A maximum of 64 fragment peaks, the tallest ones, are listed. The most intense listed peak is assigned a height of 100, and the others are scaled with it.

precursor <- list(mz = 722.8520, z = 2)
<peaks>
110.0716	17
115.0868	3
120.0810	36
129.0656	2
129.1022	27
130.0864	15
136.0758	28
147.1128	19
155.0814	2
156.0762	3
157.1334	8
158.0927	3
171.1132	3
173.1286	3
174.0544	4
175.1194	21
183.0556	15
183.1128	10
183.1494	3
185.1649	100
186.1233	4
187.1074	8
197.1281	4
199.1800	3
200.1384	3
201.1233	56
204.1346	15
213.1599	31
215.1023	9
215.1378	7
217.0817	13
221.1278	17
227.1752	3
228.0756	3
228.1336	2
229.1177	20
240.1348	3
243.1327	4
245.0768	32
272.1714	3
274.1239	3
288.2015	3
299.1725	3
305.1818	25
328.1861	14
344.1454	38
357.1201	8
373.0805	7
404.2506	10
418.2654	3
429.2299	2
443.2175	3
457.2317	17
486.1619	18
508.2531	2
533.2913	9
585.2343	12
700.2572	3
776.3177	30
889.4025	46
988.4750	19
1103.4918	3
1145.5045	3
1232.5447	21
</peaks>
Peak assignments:
129.1022	y1-H2O
130.0864	y1-NH3
136.0758	imm Y
147.1128	y1
173.1286	internal VT-CO
183.1128	internal VT-H2O
185.1649	a2
186.1233	y2-H2O
187.1074	y2-NH3
201.1233	internal VT
204.1346	y2
213.1599	b2
215.1023	internal VD
217.0817	internal DE-CO
229.1177	internal EV
245.0768	internal DE
305.1818	y3
328.1861	b3
344.1454	internal VDE
357.1201	internal IY(ph)
373.0805	internal Y(ph)E
404.2506	y4
457.2317	b4
486.1619	internal IY(ph)E
533.2913	y5
585.2343	internal EVIY(ph)
776.3177	y6
889.4025	y7
988.4750	y8
1232.5447	y10
Leading candidate: LVDEVIY(ph)EVTGK (confidence 99%)
Mods: phosphorylation on Y7 | Explained intensity: 77% | Observed mass: 1443.689 Da | Order taken from the database: L1-V2

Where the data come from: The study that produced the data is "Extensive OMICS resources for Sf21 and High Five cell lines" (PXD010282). Species in the dataset: Spodoptera frugiperda and Trichoplusia ni. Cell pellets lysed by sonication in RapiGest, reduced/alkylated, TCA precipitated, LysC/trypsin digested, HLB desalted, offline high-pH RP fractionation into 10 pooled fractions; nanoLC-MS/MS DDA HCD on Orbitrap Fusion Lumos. Conditions of this sample: strain: Sf21; material: cells; extract: tryptic peptides, high pH reversed-phase prefractionated; method: MaxQuant Andromeda peak list, HCD FTMS. Protease used: trypsin. Fragment peaks have been charge-reduced to 1+ wherever their charge could be determined.